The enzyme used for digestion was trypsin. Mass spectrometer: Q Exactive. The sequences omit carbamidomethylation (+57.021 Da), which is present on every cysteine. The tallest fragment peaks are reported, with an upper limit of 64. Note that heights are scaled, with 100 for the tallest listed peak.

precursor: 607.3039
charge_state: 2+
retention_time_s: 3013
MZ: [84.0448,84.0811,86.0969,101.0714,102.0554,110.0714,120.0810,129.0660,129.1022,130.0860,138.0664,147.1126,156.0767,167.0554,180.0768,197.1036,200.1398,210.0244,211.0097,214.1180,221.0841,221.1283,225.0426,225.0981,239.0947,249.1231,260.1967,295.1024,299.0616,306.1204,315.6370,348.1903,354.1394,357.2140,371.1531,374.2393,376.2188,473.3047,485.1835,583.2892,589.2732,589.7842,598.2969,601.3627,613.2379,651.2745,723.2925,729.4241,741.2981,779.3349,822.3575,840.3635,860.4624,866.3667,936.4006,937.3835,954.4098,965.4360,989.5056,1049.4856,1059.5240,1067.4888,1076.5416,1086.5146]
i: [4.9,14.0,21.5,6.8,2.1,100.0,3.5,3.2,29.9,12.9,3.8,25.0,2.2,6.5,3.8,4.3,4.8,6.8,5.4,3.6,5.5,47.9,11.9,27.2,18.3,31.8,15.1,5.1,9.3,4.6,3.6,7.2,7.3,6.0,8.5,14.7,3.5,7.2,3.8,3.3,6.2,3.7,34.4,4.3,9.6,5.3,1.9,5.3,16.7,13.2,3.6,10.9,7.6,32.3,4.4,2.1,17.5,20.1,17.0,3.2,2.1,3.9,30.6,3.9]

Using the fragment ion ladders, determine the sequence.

The neutral mass of the precursor (m/z 607.3039, 2+) is 1212.593 Da.

The y-ion series, read from the C-terminus, with a start of 19.018 (water plus a proton):
y1 147.1126: +128.0948 = K
y2 260.1967: +113.0841 = L/I
y3 374.2393: +114.0426 = N
y4 473.3047: +99.0654 = V
y5 601.3627: +128.0580 = Q
y6 729.4241: +128.0614 = Q
y7 860.4624: +131.0383 = M
y8 989.5056: +129.0432 = E
y9 1076.5416: +87.0360 = S
Final y -> MH+: 137.06 = H

Stepping through the b ions from the N-terminus, beginning from a proton (1.007):
b2 225.0981: +224.0908 = a gap that fits H + S (order open)
b3 354.1394: +129.0413 = E
b4 485.1835: +131.0441 = M
b5 613.2379: +128.0544 = Q
b6 741.2981: +128.0602 = Q
b7 840.3635: +99.0654 = V
b8 954.4098: +114.0463 = N
b9 1067.4888: +113.0790 = L/I
Spacing between the final b ion and MH+ minus water: 128.10 = K

The peptide HSEMQQVNLK is the match, with a theoretical mass of 1212.592 Da. The masses do not tell L from I, so that choice is not read from the ladders.

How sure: 99%
Interpreted peaks:
y1	147.1126
y2	260.1967
y3	374.2393
y4	473.3047
y5	601.3627
y6	729.4241
y7	860.4624
y8	989.5056
y9	1076.5416
b2	225.0981
b3	354.1394
b4	485.1835
b5	613.2379
b6	741.2981
b6^2	371.1531
b7	840.3635
b8	954.4098
b9	1067.4888
y1-18	129.1022
y1-17	130.0860
y3-17	357.2140
y9-17	1059.5240
b6-18	723.2925
b7-18	822.3575
b8-18	936.4006
b8-17	937.3835
b9-18	1049.4856
a2	197.1036
p-18^2	598.2969
int(VN)	214.1180
imm(E-18)	84.0448
imm(K-17)	84.0811
imm(L/I)	86.0969
imm(Q)	101.0714
imm(E)	102.0554
imm(H)	110.0714